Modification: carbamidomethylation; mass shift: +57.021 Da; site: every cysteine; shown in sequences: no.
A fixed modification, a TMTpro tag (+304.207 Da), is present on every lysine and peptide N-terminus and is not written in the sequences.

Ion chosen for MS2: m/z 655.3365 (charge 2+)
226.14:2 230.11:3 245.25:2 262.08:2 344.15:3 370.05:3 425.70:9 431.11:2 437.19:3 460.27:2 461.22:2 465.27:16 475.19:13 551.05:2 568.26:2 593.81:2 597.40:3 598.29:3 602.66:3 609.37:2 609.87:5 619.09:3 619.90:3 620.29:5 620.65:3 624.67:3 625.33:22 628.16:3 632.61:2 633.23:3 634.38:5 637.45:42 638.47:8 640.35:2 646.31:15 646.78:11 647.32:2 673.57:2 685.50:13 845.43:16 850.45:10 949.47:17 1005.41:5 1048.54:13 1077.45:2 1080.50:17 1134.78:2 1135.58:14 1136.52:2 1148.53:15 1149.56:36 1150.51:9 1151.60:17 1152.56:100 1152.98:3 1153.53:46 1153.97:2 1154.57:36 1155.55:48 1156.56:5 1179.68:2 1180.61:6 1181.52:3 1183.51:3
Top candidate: CCPQVVSR (firm)
PTMs: only the fixed ones | Chemical formula: C47[13C]7H93N15[15N]2O16S2 | Monoisotopic mass: 1308.6603 Da | Error: -1.4 ppm | Share of listed intensity explained: 23%
Fragment matches:
226.14 2 ?
230.11 3 ?
245.25 2 ?
262.08 2 y2
344.15 3 y3-NH3
370.05 3 ?
425.70 9 ?
431.11 2 ?
437.19 3 a1
460.27 2 y4
461.22 2 ?
465.27 16 b1
475.19 13 ?
551.05 2 ?
568.26 2 ?
593.81 2 ?
597.40 3 a2
598.29 3 ?
602.66 3 ?
609.37 2 ?
609.87 5 ?
619.09 3 ?
619.90 3 ?
620.29 5 ?
620.65 3 ?
624.67 3 ?
625.33 22 b2
628.16 3 ?
632.61 2 ?
633.23 3 ?
634.38 5 ?
637.45 42 ?
638.47 8 ?
640.35 2 ?
646.31 15 precursor-H2O^2
646.78 11 ?
647.32 2 ?
673.57 2 ?
685.50 13 y6
845.43 16 y7
850.45 10 b4
949.47 17 b5
1005.41 5 ?
1048.54 13 b6
1077.45 2 ?
1080.50 17 ?
1134.78 2 ?
1135.58 14 b7
1136.52 2 b7+i
1148.53 15 ?
1149.56 36 ?
1150.51 9 ?
1151.60 17 ?
1152.56 100 ?
1152.98 3 ?
1153.53 46 ?
1153.97 2 ?
1154.57 36 ?
1155.55 48 ?
1156.56 5 ?
1179.68 2 ?
1180.61 6 ?
1181.52 3 ?
1183.51 3 ?

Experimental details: Sample: Streptomyces formicae. Recorded for this sample: material: whole-cell biomass; medium: SFM agar; time: 5 days growth. Proteins were digested with trypsin. Fragmentation: CID; instrument: Orbitrap Eclipse. The fragment scans are low resolution (about ±0.5 m/z).